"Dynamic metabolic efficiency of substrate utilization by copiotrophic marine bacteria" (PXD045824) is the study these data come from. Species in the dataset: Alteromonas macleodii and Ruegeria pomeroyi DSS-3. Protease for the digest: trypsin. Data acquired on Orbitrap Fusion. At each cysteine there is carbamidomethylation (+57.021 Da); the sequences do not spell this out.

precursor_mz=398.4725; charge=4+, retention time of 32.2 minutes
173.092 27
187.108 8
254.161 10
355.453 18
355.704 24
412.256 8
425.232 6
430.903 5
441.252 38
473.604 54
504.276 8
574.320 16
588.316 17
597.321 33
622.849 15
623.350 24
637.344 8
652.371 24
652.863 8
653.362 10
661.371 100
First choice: TAPPRPSTGTGRPPAK
Confidence: low
Annotation: 412.256 [y4], 661.371 [y13^2], 441.252 [y13^3], 473.604 [y14^3], 355.453 [y14^4], 173.092 [b2], 652.371 [y13-H2O^2], 652.863 [y13-NH3^2], 254.161 [internal-PR], 355.704 [y14^4 iso1], 653.362 [y13-NH3^2 iso1]